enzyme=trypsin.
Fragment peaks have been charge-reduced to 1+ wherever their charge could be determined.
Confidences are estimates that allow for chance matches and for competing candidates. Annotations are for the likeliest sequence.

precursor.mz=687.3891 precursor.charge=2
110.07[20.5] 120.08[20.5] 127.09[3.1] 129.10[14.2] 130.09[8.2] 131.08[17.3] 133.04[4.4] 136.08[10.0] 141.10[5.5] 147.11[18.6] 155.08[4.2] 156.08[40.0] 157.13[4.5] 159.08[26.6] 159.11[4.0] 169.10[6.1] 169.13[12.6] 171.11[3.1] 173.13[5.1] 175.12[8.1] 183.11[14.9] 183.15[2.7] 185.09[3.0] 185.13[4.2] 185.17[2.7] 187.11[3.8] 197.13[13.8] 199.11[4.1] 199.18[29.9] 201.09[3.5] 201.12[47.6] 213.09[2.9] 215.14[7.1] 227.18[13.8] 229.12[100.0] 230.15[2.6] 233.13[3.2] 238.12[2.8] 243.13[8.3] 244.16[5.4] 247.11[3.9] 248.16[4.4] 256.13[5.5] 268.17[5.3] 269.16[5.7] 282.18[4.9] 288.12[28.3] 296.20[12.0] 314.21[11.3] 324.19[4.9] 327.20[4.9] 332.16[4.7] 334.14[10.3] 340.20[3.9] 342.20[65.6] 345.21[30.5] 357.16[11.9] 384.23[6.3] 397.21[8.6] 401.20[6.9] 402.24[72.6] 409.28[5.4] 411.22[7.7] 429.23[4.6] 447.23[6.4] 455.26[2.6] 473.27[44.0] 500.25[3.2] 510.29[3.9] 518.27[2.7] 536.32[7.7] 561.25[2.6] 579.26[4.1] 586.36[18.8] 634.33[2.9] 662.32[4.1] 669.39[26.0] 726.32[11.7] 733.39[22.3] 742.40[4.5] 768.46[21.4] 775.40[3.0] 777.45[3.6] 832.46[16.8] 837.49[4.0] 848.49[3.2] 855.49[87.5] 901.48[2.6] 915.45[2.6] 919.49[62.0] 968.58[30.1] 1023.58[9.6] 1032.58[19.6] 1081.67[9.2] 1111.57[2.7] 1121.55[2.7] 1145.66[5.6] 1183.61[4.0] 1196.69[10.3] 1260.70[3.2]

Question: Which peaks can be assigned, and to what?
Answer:
* 127.09 = int(GP-CO)
* 129.10 = y1-H2O
* 130.09 = y1-NH3
* 147.11 = y1
* 155.08 = int(GP)
* 157.13 = int(IA-CO)
* 159.11 = int(SV-CO)
* 169.10 = int(SV-H2O)
* 171.11 = int(PT-CO)
* 185.13 = int(IA)
* 187.11 = int(SV)
* 199.11 = int(PT)
* 199.18 = int(LL-CO)
* 201.12 = a2
* 227.18 = int(LL)
* 229.12 = b2
* 230.15 = y2-H2O
* 238.12 = int(GPT-H2O)
* 247.11 = int(VM(ox))
* 248.16 = y2
* 256.13 = int(GPT)
* 314.21 = a3
* 327.20 = y3-H2O
* 332.16 = int(M(ox)IA)
* 334.14 = int(SVM(ox))
* 342.20 = b3
* 345.21 = y3
* 384.23 = y4-H2O
* 402.24 = y4
* 429.23 = int(DLLS)
* 447.23 = int(LSVM(ox))
* 455.26 = y5-H2O
* 473.27 = y5
* 586.36 = y6
* 669.39 = y7-CH4SO
* 733.39 = y7
* 768.46 = y8-CH4SO
* 832.46 = y8
* 855.49 = y9-CH4SO
* 901.48 = y9-H2O
* 919.49 = y9
* 968.58 = y10-CH4SO
* 1032.58 = y10
* 1081.67 = y11-CH4SO
* 1145.66 = y11
* 1196.69 = y12-CH4SO

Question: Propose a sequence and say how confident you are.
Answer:
1. IDLLSVM(ox)IAGPTK (very strong)

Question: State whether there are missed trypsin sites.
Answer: It has none.

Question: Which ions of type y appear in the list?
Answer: y1, y2, y3, y4, y5, y6, y7, y8, y9, y10 and y11.

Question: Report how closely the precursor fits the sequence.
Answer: Calculation gives m/z 687.3891, hence an error of 0.0 ppm.